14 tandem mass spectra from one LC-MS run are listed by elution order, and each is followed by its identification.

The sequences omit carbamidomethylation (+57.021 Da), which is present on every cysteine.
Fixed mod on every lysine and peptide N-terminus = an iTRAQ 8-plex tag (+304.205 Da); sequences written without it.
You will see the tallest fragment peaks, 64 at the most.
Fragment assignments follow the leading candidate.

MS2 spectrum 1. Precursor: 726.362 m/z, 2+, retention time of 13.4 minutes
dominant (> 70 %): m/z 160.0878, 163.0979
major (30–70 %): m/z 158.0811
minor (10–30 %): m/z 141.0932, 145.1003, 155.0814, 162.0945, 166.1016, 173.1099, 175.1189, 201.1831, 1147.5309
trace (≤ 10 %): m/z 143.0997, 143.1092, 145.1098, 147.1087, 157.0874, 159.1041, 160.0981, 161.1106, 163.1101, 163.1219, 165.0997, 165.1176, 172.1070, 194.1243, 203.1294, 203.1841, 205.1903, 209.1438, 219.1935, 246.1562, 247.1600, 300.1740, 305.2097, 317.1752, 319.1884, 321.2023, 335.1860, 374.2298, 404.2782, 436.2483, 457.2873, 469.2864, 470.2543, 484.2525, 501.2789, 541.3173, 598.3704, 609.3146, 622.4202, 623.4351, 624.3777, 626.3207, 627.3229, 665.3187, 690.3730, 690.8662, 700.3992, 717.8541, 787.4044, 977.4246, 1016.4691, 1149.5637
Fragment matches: 175.1189 (y1); 501.2789 (y4); 787.4044 (y7); 1016.4691 (y9); 436.2483 (b1); 665.3187 (b3); 1149.5637 (b8); 484.2525 (y4-NH3); 717.8541 (precursor-NH3(2+)); 305.2097 (intact tag)
Best match: MNDNATPTQR
How sure: 0.90

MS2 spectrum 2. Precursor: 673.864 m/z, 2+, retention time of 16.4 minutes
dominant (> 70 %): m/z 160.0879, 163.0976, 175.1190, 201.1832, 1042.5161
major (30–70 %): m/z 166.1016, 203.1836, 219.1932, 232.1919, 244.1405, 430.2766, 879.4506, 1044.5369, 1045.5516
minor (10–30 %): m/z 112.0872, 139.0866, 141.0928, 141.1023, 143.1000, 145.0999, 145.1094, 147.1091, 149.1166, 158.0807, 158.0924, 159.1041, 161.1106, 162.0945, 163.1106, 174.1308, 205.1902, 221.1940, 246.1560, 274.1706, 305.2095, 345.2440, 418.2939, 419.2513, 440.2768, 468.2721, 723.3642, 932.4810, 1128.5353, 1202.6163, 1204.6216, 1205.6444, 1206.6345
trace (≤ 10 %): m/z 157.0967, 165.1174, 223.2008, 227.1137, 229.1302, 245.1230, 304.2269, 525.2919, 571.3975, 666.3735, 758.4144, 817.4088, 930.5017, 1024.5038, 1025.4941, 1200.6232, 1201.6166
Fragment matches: 175.1190 (y1); 723.3642 (y7); 879.4506 (y9); 468.2721 (b1); 525.2919 (b2); 158.0924 (y1-NH3); 244.1405 (y2-H2O); 245.1230 (y2-NH3); 440.2768 (a1); 112.0872 (imm. R-NH3); 305.2095 (intact tag)
Best match: YGVSSSTVSR
How sure: 0.90

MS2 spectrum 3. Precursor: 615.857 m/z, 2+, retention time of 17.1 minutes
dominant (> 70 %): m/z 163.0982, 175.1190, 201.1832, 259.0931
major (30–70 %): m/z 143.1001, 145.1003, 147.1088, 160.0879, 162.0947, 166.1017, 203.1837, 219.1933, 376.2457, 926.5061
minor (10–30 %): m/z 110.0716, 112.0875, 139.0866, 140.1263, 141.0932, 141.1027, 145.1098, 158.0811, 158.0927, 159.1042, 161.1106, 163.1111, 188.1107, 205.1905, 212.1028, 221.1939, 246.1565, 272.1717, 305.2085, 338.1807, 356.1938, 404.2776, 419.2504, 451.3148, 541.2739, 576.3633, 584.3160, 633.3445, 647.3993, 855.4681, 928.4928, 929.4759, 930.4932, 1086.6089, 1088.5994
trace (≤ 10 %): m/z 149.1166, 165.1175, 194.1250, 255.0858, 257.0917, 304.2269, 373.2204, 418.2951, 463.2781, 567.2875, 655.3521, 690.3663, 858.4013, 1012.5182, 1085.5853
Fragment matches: 175.1190 (y1); 373.2204 (y3); 584.3160 (y5); 655.3521 (y6); 855.4681 (y8); 376.2457 (b1); 463.2781 (b2); 576.3633 (b3); 647.3993 (b4); 158.0927 (y1-NH3); 356.1938 (y3-NH3); 567.2875 (y5-NH3); 112.0875 (imm. R-NH3)
Best match: ASLAPNPTR
How sure: 0.99

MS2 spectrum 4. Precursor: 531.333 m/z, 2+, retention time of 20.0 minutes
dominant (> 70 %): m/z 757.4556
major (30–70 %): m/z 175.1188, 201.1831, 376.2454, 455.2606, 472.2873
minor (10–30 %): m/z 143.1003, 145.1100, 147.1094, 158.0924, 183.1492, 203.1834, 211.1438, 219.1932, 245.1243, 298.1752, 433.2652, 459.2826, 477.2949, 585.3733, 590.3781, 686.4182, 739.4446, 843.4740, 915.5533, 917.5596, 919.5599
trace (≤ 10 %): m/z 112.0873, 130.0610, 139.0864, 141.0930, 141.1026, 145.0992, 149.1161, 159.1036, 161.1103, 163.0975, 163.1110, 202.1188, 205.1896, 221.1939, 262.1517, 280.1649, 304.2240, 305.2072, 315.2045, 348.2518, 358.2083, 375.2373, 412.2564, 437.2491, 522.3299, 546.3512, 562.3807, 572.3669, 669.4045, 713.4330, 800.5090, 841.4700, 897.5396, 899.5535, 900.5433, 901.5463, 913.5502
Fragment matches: 175.1188 (y1); 262.1517 (y2); 375.2373 (y3); 472.2873 (y4); 585.3733 (y5); 686.4182 (y6); 376.2454 (b1); 477.2949 (b2); 590.3781 (b3); 800.5090 (b5); 158.0924 (y1-NH3); 245.1243 (y2-NH3); 358.2083 (y3-NH3); 455.2606 (y4-NH3); 669.4045 (y6-NH3); 459.2826 (b2-H2O); 572.3669 (b3-H2O); 348.2518 (a1); 562.3807 (a3); 522.3299 (precursor-H2O(2+)); 280.1649 (int. PLS-H2O); 298.1752 (int. PLS); 112.0873 (imm. R-NH3)
Best match: ATLPLSR
How sure: 0.99

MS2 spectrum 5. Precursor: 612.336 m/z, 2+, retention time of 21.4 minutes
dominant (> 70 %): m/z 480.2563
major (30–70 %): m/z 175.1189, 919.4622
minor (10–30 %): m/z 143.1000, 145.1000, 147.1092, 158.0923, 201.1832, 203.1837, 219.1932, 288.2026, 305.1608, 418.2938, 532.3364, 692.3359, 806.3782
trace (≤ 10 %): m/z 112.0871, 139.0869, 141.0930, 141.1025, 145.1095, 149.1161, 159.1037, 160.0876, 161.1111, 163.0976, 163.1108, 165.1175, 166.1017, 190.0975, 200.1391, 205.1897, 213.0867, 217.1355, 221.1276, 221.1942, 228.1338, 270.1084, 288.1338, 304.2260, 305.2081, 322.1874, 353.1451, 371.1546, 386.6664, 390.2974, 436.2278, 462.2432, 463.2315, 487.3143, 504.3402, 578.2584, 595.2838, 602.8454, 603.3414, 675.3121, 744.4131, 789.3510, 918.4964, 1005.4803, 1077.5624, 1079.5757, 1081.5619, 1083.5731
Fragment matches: 175.1189 (y1); 322.1874 (y2); 480.2563 (y4); 595.2838 (y5); 692.3359 (y6); 806.3782 (y7); 418.2938 (b1); 532.3364 (b2); 744.4131 (b4); 158.0923 (y1-NH3); 305.1608 (y2-NH3); 462.2432 (y4-H2O); 463.2315 (y4-NH3); 578.2584 (y5-NH3); 675.3121 (y6-NH3); 789.3510 (y7-NH3); 390.2974 (a1); 504.3402 (a2); 213.0867 (int. PD); 270.1084 (int. PDG); 371.1546 (int. PDGT); 112.0871 (imm. R-NH3)
Best match: LNPDGTFR
How sure: 0.99

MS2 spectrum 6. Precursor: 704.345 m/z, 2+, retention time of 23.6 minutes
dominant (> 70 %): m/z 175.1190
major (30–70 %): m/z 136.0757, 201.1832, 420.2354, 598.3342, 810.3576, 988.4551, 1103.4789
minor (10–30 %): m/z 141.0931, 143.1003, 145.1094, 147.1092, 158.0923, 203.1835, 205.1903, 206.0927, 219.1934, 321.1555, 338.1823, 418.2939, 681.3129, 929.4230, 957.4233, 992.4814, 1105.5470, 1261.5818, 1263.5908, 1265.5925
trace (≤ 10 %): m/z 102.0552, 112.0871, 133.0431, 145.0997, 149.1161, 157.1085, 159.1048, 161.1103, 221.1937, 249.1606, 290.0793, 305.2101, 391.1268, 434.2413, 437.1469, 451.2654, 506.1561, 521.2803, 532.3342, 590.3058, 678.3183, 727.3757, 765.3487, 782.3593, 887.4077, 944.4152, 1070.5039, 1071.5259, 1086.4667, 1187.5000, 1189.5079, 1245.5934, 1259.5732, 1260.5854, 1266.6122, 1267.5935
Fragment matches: 175.1190 (y1); 338.1823 (y2); 451.2654 (y3); 598.3342 (y4); 727.3757 (y5); 887.4077 (y6); 988.4551 (y7); 420.2354 (b1); 521.2803 (b2); 681.3129 (b3); 810.3576 (b4); 957.4233 (b5); 1070.5039 (b6); 157.1085 (y1-H2O); 158.0923 (y1-NH3); 321.1555 (y2-NH3); 434.2413 (y3-NH3); 782.3593 (a4); 290.0793 (int. CE); 391.1268 (int. TCE); 437.1469 (int. CEF); 102.0552 (imm. E); 112.0871 (imm. R-NH3); 133.0431 (imm. C(cam)); 136.0757 (imm. Y); 305.2101 (intact tag)
Best match: DTCEFLYR
How sure: 0.99

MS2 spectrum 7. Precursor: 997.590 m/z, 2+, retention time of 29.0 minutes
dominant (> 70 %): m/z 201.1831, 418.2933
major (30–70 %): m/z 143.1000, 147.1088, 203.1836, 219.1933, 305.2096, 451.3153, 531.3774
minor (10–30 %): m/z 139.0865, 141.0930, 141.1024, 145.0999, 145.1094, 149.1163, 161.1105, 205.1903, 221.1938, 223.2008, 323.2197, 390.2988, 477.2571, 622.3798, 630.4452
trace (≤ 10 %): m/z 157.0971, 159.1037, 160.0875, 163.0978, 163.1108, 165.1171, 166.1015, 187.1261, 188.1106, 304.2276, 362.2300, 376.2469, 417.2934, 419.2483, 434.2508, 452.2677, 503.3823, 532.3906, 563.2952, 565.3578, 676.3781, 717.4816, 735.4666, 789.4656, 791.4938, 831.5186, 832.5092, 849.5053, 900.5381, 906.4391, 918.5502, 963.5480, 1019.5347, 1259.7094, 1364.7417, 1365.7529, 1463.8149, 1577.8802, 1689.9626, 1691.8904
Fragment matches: 451.3153 (y1); 565.3578 (y2); 622.3798 (y3); 735.4666 (y4); 849.5053 (y5); 963.5480 (y6); 1364.7417 (y10); 1463.8149 (y11); 418.2933 (b1); 531.3774 (b2); 630.4452 (b3); 717.4816 (b4); 831.5186 (b5); 918.5502 (b6); 1259.7094 (b9); 900.5381 (b6-H2O); 390.2988 (a1); 503.3823 (a2); 305.2096 (intact tag); 1365.7529 (y10 M+1)
Best match: LIVSNSINNLGNK
How sure: 0.99

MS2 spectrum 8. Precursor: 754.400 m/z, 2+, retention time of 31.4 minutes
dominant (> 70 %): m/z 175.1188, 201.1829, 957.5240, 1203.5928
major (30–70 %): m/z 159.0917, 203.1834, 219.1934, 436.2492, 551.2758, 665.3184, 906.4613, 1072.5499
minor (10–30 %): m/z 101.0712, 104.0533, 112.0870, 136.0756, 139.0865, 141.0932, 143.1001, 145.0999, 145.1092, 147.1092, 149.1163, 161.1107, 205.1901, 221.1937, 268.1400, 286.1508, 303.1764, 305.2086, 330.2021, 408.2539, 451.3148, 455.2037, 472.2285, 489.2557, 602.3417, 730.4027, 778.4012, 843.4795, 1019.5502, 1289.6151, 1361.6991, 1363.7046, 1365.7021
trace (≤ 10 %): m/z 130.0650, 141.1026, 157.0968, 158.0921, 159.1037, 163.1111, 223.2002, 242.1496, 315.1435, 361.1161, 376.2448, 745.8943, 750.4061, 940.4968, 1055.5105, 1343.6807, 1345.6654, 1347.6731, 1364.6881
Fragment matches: 175.1188 (y1); 303.1764 (y2); 489.2557 (y3); 602.3417 (y4); 730.4027 (y5); 843.4795 (y6); 957.5240 (y7); 1072.5499 (y8); 436.2492 (b1); 551.2758 (b2); 665.3184 (b3); 778.4012 (b4); 906.4613 (b5); 1019.5502 (b6); 158.0921 (y1-NH3); 286.1508 (y2-NH3); 472.2285 (y3-NH3); 940.4968 (y7-NH3); 1055.5105 (y8-NH3); 408.2539 (a1); 750.4061 (a4); 745.8943 (precursor-NH3(2+)); 242.1496 (int. LQ); 315.1435 (int. WQ); 101.0712 (imm. Q); 104.0533 (imm. M); 112.0870 (imm. R-NH3); 159.0917 (imm. W)
Best match: MDNLQLWQR
How sure: 0.99

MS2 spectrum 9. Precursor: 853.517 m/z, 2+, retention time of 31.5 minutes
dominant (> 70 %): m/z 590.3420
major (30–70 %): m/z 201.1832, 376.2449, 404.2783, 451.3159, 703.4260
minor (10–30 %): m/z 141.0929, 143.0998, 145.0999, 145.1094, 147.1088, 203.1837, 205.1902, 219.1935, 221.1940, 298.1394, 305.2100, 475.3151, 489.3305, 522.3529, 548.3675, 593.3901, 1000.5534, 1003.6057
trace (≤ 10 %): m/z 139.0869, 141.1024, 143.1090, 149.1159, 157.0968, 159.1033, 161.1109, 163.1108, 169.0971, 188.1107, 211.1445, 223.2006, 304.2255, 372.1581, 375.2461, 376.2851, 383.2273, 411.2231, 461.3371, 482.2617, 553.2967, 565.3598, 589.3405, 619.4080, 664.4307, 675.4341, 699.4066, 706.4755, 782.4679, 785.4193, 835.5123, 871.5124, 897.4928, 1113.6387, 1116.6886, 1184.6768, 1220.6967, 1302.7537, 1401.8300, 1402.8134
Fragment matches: 451.3159 (y1); 522.3529 (y2); 593.3901 (y3); 706.4755 (y4); 835.5123 (y5); 1003.6057 (y7); 1116.6886 (y8); 1302.7537 (y10); 404.2783 (b1); 475.3151 (b2); 590.3420 (b3); 703.4260 (b4); 871.5124 (b6); 1000.5534 (b7); 1113.6387 (b8); 1184.6768 (b9); 782.4679 (b5-H2O); 376.2851 (a1); 675.4341 (a4); 141.1024 (int. PA-CO); 169.0971 (int. PA); 211.1445 (int. IP); 298.1394 (int. PAE); 411.2231 (int. IPAE); 482.2617 (int. PAEIA); 553.2967 (int. PAEIAA); 305.2100 (intact tag)
Best match: VADIPAEIAAK
How sure: 0.99

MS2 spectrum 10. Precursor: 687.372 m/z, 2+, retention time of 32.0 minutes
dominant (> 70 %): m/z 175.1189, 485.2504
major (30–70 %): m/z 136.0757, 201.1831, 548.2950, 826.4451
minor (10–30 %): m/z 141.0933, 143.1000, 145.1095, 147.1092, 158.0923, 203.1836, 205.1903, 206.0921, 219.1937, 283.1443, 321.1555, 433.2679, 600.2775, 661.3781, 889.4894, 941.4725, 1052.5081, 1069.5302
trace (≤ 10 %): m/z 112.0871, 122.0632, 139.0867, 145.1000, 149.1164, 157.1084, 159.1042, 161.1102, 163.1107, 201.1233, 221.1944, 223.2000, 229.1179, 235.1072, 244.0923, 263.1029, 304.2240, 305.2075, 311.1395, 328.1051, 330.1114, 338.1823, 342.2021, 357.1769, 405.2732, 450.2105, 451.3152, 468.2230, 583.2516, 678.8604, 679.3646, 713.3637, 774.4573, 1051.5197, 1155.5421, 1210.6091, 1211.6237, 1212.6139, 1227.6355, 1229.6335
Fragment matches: 175.1189 (y1); 338.1823 (y2); 485.2504 (y3); 600.2775 (y4); 713.3637 (y5); 826.4451 (y6); 941.4725 (y7); 433.2679 (b1); 548.2950 (b2); 661.3781 (b3); 774.4573 (b4); 889.4894 (b5); 157.1084 (y1-H2O); 158.0923 (y1-NH3); 321.1555 (y2-NH3); 468.2230 (y3-NH3); 583.2516 (y4-NH3); 405.2732 (a1); 678.8604 (precursor-NH3(2+)); 201.1233 (int. DL-CO); 229.1179 (int. DL); 235.1072 (int. DF-CO); 263.1029 (int. DF); 283.1443 (int. FY-CO); 311.1395 (int. FY); 342.2021 (int. DLI); 112.0871 (imm. R-NH3); 136.0757 (imm. Y); 679.3646 (precursor-NH3(2+) M+1)
Best match: QDLIDFYR
How sure: 0.99

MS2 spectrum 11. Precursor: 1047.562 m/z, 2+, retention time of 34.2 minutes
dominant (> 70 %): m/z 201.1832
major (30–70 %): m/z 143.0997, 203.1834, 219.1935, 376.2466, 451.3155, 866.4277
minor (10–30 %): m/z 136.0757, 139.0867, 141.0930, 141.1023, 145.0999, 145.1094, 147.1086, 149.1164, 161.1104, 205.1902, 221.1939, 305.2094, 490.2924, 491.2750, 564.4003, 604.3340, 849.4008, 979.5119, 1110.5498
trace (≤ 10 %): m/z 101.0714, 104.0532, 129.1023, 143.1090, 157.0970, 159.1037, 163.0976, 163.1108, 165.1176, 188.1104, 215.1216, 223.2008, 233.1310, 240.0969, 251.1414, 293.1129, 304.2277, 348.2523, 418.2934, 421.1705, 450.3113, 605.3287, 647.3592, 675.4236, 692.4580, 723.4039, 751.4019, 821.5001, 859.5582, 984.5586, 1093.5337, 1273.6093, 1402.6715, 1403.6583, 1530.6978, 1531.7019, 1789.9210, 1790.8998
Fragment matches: 451.3155 (y1); 564.4003 (y2); 692.4580 (y3); 821.5001 (y4); 984.5586 (y5); 376.2466 (b1); 490.2924 (b2); 604.3340 (b3); 751.4019 (b4); 866.4277 (b5); 979.5119 (b6); 1110.5498 (b7); 1273.6093 (b8); 849.4008 (b5-NH3); 1093.5337 (b7-NH3); 348.2523 (a1); 723.4039 (a4); 421.1705 (int. YEQ); 101.0714 (imm. Q); 104.0532 (imm. M); 136.0757 (imm. Y); 305.2094 (intact tag)
Best match: ANNFDLMYEQIK
How sure: 0.99

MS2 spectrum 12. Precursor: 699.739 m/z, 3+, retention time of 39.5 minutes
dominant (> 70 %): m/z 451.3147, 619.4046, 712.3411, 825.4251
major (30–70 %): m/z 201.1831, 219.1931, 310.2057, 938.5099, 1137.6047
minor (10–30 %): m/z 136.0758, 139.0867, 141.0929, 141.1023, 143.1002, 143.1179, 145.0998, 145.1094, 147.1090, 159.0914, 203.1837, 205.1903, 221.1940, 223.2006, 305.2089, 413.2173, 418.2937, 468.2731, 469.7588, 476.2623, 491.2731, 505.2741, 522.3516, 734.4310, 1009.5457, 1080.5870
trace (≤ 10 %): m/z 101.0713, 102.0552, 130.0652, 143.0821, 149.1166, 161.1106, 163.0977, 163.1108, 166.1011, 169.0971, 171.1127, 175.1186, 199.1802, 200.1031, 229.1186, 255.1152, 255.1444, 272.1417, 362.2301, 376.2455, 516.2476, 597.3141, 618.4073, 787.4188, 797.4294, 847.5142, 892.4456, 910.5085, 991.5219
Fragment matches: 451.3147 (y1); 522.3516 (y2); 619.4046 (y3); 310.2057 (y3(2+)); 734.4310 (y4); 847.5142 (y5); 468.2731 (b1); 597.3141 (b2); 712.3411 (b3); 825.4251 (b4); 938.5099 (b5); 1009.5457 (b6); 1080.5870 (b7); 1137.6047 (b8); 797.4294 (a4); 910.5085 (a5); 141.1023 (int. PA-CO); 143.0821 (int. AA); 143.1179 (int. GI-CO); 169.0971 (int. PA); 171.1127 (int. GI); 200.1031 (int. AAG); 229.1186 (int. DL); 102.0552 (imm. E); 136.0758 (imm. Y); 305.2089 (intact tag)
Best match: YEDLIAAGIIDPAK
How sure: 0.99

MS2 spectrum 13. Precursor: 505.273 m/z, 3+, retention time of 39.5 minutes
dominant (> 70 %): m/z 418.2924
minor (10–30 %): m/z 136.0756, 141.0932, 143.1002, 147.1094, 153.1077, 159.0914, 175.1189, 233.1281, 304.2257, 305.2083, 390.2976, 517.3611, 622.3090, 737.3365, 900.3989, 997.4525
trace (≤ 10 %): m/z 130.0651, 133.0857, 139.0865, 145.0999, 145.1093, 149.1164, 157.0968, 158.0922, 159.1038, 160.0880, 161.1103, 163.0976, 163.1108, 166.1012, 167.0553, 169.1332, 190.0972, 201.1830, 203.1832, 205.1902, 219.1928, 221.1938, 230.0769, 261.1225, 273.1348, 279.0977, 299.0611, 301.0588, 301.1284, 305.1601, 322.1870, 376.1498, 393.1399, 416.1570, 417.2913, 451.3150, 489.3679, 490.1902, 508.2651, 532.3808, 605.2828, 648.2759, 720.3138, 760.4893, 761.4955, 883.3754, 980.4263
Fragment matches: 175.1189 (y1); 322.1870 (y2); 508.2651 (y3); 622.3090 (y4); 737.3365 (y5); 900.3989 (y6); 997.4525 (y7); 418.2924 (b1); 517.3611 (b2); 158.0922 (y1-NH3); 305.1601 (y2-NH3); 605.2828 (y4-NH3); 720.3138 (y5-NH3); 883.3754 (y6-NH3); 980.4263 (y7-NH3); 390.2976 (a1); 489.3679 (a2); 230.0769 (int. DN); 233.1281 (int. PY-CO); 261.1225 (int. PY); 273.1348 (int. NW-CO); 279.0977 (int. YD); 301.1284 (int. NW); 376.1498 (int. PYD); 393.1399 (int. YDN); 416.1570 (int. DNW); 490.1902 (int. PYDN); 136.0756 (imm. Y); 159.0914 (imm. W)
Best match: LVPYDNWFR
How sure: 0.99

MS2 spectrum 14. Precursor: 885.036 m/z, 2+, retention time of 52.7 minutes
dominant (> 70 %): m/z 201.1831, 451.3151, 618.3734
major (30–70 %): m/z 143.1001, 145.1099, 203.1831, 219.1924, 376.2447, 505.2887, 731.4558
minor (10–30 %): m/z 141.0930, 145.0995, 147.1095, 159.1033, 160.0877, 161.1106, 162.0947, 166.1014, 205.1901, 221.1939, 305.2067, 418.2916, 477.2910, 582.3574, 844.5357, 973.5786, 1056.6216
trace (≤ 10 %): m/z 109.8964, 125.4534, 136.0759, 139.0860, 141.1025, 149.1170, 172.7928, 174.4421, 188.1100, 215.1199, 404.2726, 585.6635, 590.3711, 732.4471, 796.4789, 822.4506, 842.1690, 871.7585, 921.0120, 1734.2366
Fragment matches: 451.3151 (y1); 582.3574 (y2); 796.4789 (y4); 376.2447 (b1); 505.2887 (b2); 618.3734 (b3); 731.4558 (b4); 844.5357 (b5); 973.5786 (b6); 1056.6216 (b7-H2O); 477.2910 (a2); 590.3711 (a3)
Best match: AELILETLMK
How sure: 0.99

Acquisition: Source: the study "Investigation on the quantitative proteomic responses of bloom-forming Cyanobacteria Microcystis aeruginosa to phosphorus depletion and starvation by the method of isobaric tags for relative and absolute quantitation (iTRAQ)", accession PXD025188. Organism: Microcystis aeruginosa. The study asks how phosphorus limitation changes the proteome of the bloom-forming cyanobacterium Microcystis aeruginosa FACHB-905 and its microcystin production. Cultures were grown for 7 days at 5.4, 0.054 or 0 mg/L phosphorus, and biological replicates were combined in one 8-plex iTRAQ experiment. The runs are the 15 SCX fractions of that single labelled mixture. enzyme=trypsin. Recorded with HCD fragmentation (instrument: Q Exactive HF).